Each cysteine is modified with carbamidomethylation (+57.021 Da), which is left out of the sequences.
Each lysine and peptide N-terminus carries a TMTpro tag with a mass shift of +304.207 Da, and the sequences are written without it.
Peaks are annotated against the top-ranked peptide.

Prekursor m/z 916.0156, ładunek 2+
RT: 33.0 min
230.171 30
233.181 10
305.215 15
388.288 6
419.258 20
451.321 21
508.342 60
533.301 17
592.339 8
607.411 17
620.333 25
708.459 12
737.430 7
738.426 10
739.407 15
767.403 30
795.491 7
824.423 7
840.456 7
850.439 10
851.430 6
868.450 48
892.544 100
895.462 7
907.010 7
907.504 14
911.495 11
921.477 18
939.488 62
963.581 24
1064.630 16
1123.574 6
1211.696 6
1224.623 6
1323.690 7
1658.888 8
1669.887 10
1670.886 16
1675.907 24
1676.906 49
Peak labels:
  305.215 whole tag
  419.258 b1
  451.321 y1
  508.342 y2
  533.301 b2
  592.339 a3
  607.411 y3
  620.333 b3
  708.459 y4
  739.407 a4
  767.403 b4
  795.491 y5
  840.456 a5
  850.439 b5-H2O
  851.430 b5-NH3
  868.450 b5
  892.544 y6
  907.010 precursor-H2O 2+
  907.504 precursor-NH3 2+
  911.495 a6
  921.477 b6-H2O
  939.488 b6
  963.581 y7
  1064.630 y8
  1123.574 b8
  1211.696 y9
  1224.623 b9
  1323.690 b10
Proposed peptide: NNSFTAPSTVGK (confidence 0.99)
Modifications: only the fixed ones
Formula: C68[13C]14H133N17[15N]4O25
Calculated mass: 1830.0133 Da
Precursor mass error: +1.9 ppm
Bonds covered: 11 of 11
From protein: Poly(A)-specific ribonuclease PARN (PARN, O95453)

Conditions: Source organism: Homo sapiens. The sample: material: cells; health: childhood B cell precursor acute lymphoblastic leukemia; extract: soluble protein after heat treatment; fraction: 57. Enzyme used for proteolysis: trypsin. MS instrument: Q Exactive HF | fragmentation: HCD.